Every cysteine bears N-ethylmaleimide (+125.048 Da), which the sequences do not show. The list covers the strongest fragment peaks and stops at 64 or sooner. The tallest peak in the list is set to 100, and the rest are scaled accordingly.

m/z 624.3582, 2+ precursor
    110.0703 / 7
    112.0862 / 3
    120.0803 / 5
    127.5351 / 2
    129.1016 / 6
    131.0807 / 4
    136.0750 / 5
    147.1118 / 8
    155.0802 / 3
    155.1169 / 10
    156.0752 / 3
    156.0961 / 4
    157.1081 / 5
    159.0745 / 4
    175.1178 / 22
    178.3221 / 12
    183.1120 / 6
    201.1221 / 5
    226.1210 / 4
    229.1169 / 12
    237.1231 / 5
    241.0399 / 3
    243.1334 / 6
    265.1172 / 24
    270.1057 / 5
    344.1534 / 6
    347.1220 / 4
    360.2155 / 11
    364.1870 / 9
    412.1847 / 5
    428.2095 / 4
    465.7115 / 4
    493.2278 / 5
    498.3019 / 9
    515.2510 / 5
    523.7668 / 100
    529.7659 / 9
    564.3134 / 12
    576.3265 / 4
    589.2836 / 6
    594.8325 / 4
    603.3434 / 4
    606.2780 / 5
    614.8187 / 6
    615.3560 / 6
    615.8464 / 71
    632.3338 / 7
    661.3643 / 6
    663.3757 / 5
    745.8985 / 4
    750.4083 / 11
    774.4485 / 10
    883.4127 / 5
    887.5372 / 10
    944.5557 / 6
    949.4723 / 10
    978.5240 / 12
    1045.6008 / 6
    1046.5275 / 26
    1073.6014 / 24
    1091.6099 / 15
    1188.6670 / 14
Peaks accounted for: 615.8464 precursor-NH3^2; 1073.6014 b9; 175.1178 y1; 1091.6099 y9; 978.5240 y8; 750.4083 y6; 887.5372 b7; 774.4485 b6; 498.3019 b4; 944.5557 b8; 1045.6008 a9; 661.3643 b5; 615.3560 precursor-H2O^2; 344.1534 y3-NH3; 157.1081 y1-H2O; 136.0750 Imm-Y; 112.0862 Imm-R-NH3
Match: RIVEYILGER
How sure: very strong, 99%
Mods: none | Calculated monoisotopic mass: 1246.7034 Da | Bond coverage: 8 of 9 | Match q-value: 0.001 | Precursor neutral mass: 1246.702 Da | Order not fixed by the main ion series: V3-E4

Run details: The study's record names Yarrowia lipolytica and Rhodotorula toruloides. Sample details: strain: IFO0880; material: cells; method: label-free data-dependent acquisition, Orbitrap Fusion Lumos. Proteins were subjected to digestion with trypsin. Peptides were fragmented with HCD.